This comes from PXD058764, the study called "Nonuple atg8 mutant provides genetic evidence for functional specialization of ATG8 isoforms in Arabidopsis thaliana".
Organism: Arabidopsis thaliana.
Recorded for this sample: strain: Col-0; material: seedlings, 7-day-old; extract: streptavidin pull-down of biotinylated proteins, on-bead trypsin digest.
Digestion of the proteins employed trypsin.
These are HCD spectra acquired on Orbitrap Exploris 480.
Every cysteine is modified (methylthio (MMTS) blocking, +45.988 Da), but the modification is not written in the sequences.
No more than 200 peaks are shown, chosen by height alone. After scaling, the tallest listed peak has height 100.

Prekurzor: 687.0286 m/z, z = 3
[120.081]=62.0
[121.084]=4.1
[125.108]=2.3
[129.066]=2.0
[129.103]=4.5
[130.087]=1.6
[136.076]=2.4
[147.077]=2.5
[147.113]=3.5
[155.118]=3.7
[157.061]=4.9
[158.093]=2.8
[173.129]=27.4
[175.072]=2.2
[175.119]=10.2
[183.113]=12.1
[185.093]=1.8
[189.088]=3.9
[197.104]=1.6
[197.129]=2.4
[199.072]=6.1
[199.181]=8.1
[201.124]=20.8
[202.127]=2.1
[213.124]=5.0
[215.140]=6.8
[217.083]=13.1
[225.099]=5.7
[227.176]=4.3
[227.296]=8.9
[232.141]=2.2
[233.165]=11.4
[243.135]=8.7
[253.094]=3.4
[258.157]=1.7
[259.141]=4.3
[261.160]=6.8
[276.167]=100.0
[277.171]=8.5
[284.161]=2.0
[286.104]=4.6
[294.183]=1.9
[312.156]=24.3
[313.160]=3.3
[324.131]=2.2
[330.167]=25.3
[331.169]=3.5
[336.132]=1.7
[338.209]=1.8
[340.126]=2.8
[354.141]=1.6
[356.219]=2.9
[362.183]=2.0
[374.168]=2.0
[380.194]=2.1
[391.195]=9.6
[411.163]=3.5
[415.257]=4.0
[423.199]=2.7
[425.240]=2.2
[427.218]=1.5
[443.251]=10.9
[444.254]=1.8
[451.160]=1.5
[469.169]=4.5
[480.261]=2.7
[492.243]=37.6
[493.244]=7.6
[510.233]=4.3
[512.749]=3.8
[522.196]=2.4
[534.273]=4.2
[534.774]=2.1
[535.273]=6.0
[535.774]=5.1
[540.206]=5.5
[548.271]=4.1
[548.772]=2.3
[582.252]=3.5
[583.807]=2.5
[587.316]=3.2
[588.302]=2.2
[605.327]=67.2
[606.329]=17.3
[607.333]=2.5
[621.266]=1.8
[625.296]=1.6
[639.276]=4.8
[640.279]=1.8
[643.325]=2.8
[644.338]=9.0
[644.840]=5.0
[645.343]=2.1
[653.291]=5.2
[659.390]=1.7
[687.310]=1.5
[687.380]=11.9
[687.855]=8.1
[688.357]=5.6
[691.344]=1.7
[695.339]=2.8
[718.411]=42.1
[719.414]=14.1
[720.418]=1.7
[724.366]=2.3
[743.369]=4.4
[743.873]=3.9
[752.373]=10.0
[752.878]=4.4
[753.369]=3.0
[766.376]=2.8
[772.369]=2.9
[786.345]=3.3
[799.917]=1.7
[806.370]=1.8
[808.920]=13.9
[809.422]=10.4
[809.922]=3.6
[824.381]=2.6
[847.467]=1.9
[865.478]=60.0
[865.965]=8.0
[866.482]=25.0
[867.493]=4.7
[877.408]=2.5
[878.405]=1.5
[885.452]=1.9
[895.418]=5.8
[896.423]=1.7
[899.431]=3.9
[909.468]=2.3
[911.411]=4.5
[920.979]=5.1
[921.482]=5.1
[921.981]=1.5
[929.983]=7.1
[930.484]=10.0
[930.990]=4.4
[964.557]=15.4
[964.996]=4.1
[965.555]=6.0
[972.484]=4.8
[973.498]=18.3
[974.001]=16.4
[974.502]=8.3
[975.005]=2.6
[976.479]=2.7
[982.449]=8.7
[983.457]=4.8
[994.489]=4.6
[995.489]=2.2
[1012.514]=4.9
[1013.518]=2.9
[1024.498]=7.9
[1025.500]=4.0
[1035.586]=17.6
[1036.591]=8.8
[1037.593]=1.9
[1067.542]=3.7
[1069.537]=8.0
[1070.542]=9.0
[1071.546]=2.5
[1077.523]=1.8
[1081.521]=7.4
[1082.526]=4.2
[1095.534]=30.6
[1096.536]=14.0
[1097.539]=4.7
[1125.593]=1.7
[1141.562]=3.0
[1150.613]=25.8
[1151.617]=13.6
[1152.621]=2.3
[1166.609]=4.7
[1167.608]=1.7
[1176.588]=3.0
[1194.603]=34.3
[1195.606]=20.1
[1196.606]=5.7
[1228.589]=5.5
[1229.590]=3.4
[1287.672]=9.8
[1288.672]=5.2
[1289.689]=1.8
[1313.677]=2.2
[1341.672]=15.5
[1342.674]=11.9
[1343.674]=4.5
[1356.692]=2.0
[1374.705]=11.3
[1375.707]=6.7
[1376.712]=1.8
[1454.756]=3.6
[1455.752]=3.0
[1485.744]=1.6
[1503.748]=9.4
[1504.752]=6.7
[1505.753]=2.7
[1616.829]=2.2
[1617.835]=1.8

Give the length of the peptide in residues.
18 residues long.

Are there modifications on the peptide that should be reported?
None to report.

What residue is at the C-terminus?
Arginine (R).

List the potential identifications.
LSELIESHDAVFLLTDTR
Confidence: 0.99
Also possible: nothing close

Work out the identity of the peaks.
  120.08 immonium F
  121.08 immonium F M+1
  158.09 y1-NH3
  173.13 a2
  175.12 y1
  183.11 b2-H2O
  189.09 int. SE-CO
  197.10 int. SH-CO
  197.13 int. LT-H2O
  199.07 int. SE-H2O
  199.18 int. LI-CO
  201.12 b2
  202.13 b2 M+1
  215.14 int. LT
  217.08 int. SE
  225.10 int. SH
  227.18 int. LI
  233.17 int. FL-CO
  243.14 int. EL
  253.09 int. HD
  258.16 y2-H2O
  259.14 y2-NH3
  261.16 int. FL
  276.17 y2
  277.17 y2 M+1
  312.16 b3-H2O
  313.16 b3-H2O M+1
  324.13 int. HDA
  330.17 b3
  331.17 b3 M+1
  336.13 int. ESH-H2O
  338.21 int. ELI-H2O
  340.13 int. SHD
  354.14 int. ESH
  356.22 int. ELI
  374.17 y3-NH3
  391.20 y3
  411.16 int. SHDA
  415.26 a4
  423.20 int. HDAV
  425.24 b4-H2O
  443.25 b4
  444.25 b4 M+1
  469.17 int. ESHD
  492.24 y4
  493.24 y4 M+1
  512.75 b9²⁺
  548.27 b10²⁺
  548.77 b10²⁺ M+1
  587.32 y5-H2O
  588.30 y5-NH3
  605.33 y5
  606.33 y5 M+1
  607.33 y5 M+2
  644.34 y11²⁺
  644.84 y11²⁺ M+1
  645.34 y11²⁺ M+2
  718.41 y6
  719.41 y6 M+1
  720.42 y6 M+2
  743.37 y13-H2O²⁺
  743.87 y13-H2O²⁺ M+1
  752.37 y13²⁺
  752.88 y13²⁺ M+1
  799.92 y14-H2O²⁺
  808.92 y14²⁺
  809.42 y14²⁺ M+1
  809.92 y14²⁺ M+2
  847.47 y7-H2O
  865.48 y7
  866.48 y7 M+1
  867.49 y7 M+2
  909.47 b8
  920.98 y16-H2O²⁺
  921.48 y16-H2O²⁺ M+1
  921.98 y16-H2O²⁺ M+2
  929.98 y16²⁺
  930.48 y16²⁺ M+1
  930.99 y16²⁺ M+2
  964.56 y8
  965.56 y8 M+1
  973.50 y17²⁺
  974.00 y17²⁺ M+1
  974.50 y17²⁺ M+2
  975.01 y17²⁺ M+3
  1024.50 b9
  1025.50 b9 M+1
  1035.59 y9
  1036.59 y9 M+1
  1037.59 y9 M+2
  1067.54 a10
  1077.52 b10-H2O
  1095.53 b10
  1096.54 b10 M+1
  1097.54 b10 M+2
  1150.61 y10
  1151.62 y10 M+1
  1152.62 y10 M+2
  1166.61 a11
  1167.61 a11 M+1
  1176.59 b11-H2O
  1194.60 b11
  1195.61 b11 M+1
  1196.61 b11 M+2
  1287.67 y11
  1288.67 y11 M+1
  1313.68 a12
  1341.67 b12
  1342.67 b12 M+1
  1343.67 b12 M+2
  1356.69 y12-H2O
  1374.71 y12
  1375.71 y12 M+1
  1376.71 y12 M+2
  1454.76 b13
  1455.75 b13 M+1
  1485.74 y13-H2O
  1503.75 y13
  1504.75 y13 M+1
  1505.75 y13 M+2
  1616.83 y14
  1617.84 y14 M+1

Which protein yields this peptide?
Ubiquitin-like modifier-activating enzyme atg7 (ATG7, Q94CD5), residues 461 to 478 (other genes whose proteins hold it: 2).

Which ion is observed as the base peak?
The peak at m/z 276.167 is y2: the last 2 residues (TR), charge 1+.